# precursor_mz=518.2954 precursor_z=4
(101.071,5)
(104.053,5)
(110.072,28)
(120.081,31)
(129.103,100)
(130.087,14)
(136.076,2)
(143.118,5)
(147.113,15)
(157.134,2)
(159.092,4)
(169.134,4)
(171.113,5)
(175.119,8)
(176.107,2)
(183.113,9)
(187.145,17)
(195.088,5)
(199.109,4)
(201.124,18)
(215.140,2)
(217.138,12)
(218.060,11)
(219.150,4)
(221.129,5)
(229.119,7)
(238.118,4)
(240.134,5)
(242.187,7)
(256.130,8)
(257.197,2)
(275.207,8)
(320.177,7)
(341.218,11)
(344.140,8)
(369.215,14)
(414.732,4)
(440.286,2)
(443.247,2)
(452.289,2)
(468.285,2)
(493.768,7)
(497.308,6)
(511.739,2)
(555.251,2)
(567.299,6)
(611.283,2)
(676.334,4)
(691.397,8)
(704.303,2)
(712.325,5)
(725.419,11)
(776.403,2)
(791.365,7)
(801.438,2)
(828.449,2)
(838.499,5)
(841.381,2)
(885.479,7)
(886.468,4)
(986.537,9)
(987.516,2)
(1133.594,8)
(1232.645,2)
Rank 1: LDLKPTGLVFTGHSDTLKK
Assignment confidence: almost certain, 99%
Modified residues: none; Molecular formula: C94H156N24O28; Share of listed intensity explained: 63%; Cleavages seen: 10 of 18
Peak identities:
- 129.103: y1-H2O
- 120.081: imm F
- 110.072: imm H
- 201.124: a2
- 147.113: y1
- 130.087: y1-NH3
- 369.215: int PTGL
- 725.419: b7
- 986.537: y9
- 275.207: y2
- 256.130: int PTG
- 691.397: y6
- 1133.594: y10
- 493.768: y9^2
- 229.119: b2
- 885.479: y8
- 567.299: y10^2
- 838.499: b8
- 238.118: int PTG-H2O
- 414.732: y7^2
- 440.286: int LKPT
- 443.247: y8^2
- 468.285: int PTGLV
- 1232.645: y11
- 452.289: b4-H2O
- 257.197: y2-H2O
- 828.449: y7

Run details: The sample material stems from Neurospora crassa. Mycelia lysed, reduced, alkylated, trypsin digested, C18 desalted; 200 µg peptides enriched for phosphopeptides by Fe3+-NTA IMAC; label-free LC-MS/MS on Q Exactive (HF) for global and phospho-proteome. Recorded for this sample: strain: FGSC 2489; genotype: wild type; medium: Vogel's salts, pre-grown on 2% sucrose; treatment: cellobiose; dose: 0.5%; time: 2 minute. The enzyme used for digestion was trypsin.